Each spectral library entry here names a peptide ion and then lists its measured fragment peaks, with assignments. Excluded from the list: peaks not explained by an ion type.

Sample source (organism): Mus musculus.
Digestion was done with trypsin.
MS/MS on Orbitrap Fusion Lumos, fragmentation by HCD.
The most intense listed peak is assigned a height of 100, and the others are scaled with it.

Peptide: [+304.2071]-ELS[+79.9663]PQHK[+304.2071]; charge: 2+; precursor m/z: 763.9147
714.926 <100%> "p-H3PO4++"
616.362 <54%> "b3-H3PO4"
813.488 <52%> "y4"
451.320 <41%> "y1"
588.378 <40%> "y2"
434.257 <38%> "b1"
305.214 <28%> "cleaved tag"
841.473 <15%> "b5-H3PO4"
547.341 <13%> "b2"
995.593 <11%> "y6-H3PO4"
978.531 <10%> "b6-H3PO4"
882.510 <8%> "y5-H3PO4"
713.415 <7%> "b4-H3PO4"
406.262 <7%> "a1"
519.346 <4%> "a2"
110.071 <4%> "imm H"
795.477 <3%> "y4-H2O"
699.410 <3%> "y3-NH3"
570.369 <3%> "y2-H2O"
698.427 <3%> "y3-H2O"
498.302 <2%> "y6-H3PO4++"
363.177 <2%> "internal PQH"
Certainty: 0.99

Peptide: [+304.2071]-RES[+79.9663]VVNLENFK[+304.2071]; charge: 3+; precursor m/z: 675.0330
451.319 <100%> "y1"
330.193 <87%> "b3-H3PO4++"
642.374 <69%> "p-H3PO4+++"
486.283 <60%> "b6-H3PO4++"
379.727 <55%> "b4-H3PO4++"
712.431 <48%> "y3"
598.388 <46%> "y2"
535.271 <38%> "b6++"
305.214 <32%> "cleaved tag"
841.473 <32%> "y4"
1068.599 <22%> "y6"
664.367 <21%> "b9-H3PO4++"
607.346 <20%> "b8-H3PO4++"
379.182 <19%> "b3++"
542.825 <18%> "b7-H3PO4++"
954.552 <17%> "y5"
971.558 <16%> "b6-H3PO4"
120.081 <15%> "imm F"
591.812 <12%> "b7++"
758.445 <11%> "b4-H3PO4"
429.262 <11%> "b5-H3PO4++"
478.250 <11%> "b5++"
713.355 <10%> "b9++"
659.378 <10%> "b3-H3PO4"
656.334 <10%> "b8++"
295.682 <10%> "b2++"
1213.685 <9%> "b8-H3PO4"
669.359 <9%> "p-NH3+++"
1167.667 <8%> "y7"
857.515 <8%> "b5-H3PO4"
1051.575 <7%> "y6-NH3"
461.314 <7%> "b1"
Certainty: 0.99

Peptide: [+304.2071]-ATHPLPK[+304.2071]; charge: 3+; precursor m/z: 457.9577
548.372 <100%> "y2"
614.357 <53%> "b3"
477.299 <50%> "b2"
307.682 <38%> "b3++"
183.149 <32%> "internal PL-CO"
110.071 <31%> "imm H"
451.320 <28%> "y1"
586.362 <21%> "a3"
274.690 <18%> "y2++"
305.214 <18%> "cleaved tag"
376.251 <17%> "b1"
596.347 <8%> "b3-H2O"
298.677 <8%> "b3-H2O++"
211.144 <6%> "internal PL"
758.508 <5%> "y4"
356.209 <4%> "b4++"
348.256 <4%> "a1"
661.456 <4%> "y3"
449.304 <3%> "a2"
235.119 <2%> "internal HP"
796.498 <2%> "a5"
530.361 <2%> "y2-H2O"
433.308 <2%> "y1-H2O"
331.232 <1%> "y3++"
412.751 <1%> "b5++"
824.492 <1%> "b5"
Certainty: 0.99

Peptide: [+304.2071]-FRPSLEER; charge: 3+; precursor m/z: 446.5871
175.119 <100%> "y1"
730.372 <98%> "y6"
304.161 <86%> "y2"
305.214 <53%> "cleaved tag"
452.282 <28%> "b1"
633.319 <26%> "y5"
112.087 <23%> "imm R-NH3"
120.081 <22%> "imm F"
546.287 <22%> "y4"
517.801 <21%> "b6++"
591.357 <16%> "b2-NH3"
158.092 <15%> "y1-NH3"
424.288 <14%> "a1"
869.445 <14%> "y7-NH3"
304.695 <13%> "b2++"
712.361 <13%> "y6-H2O"
433.203 <12%> "y3"
287.135 <8%> "y2-NH3"
713.346 <8%> "y6-NH3"
365.690 <7%> "y6++"
157.108 <7%> "y1-H2O"
Certainty: 0.99